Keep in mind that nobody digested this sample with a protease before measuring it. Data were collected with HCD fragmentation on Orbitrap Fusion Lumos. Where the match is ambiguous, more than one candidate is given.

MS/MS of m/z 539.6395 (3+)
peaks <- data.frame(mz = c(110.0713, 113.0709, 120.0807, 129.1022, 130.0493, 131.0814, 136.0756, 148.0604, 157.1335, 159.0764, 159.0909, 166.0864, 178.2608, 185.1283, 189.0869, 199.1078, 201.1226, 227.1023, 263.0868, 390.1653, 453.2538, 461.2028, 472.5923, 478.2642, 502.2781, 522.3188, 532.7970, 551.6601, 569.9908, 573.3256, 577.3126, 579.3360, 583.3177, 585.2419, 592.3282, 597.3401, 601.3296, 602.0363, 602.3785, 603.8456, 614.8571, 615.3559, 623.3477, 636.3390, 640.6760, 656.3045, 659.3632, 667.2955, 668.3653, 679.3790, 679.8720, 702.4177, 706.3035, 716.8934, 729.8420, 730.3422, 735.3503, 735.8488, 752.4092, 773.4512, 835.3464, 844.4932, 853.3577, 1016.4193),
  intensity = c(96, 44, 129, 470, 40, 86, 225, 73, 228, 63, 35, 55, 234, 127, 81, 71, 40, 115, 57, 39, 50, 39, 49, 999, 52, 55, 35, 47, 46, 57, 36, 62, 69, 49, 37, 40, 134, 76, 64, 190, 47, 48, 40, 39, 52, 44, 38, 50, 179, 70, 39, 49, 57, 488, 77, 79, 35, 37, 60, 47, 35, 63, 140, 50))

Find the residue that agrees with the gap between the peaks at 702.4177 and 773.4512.
For a gap of 71.0335, the match is alanine (A), with residue mass 71.0371.

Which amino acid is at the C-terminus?
Glycine, symbol G.

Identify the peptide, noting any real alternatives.
LAPEYAKAAGKLKAEG
Conf.: 0.99

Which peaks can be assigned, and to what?
ion	m/z
immonium Y	136.0756
a2	157.1335
b2	185.1283
internal PEY	390.1653
internal APEY	461.2028
y14(3+)	478.2642
y11(2+)	522.3188
y12(2+)	603.8456
y13-H2O(2+)	659.3632
y13(2+)	668.3653
y7	702.4177
y14(2+)	716.8934
y15(2+)	752.4092
y8	773.4512
y9	844.4932
Probable second peptide in the scan: GTGGKSIYGEKFEDE/3 at m/z 539.59, with y1 148.0604, b2 159.0764, y2 263.0868, b7 601.3296, y5 667.2955, y7 853.3577, y8 1016.4193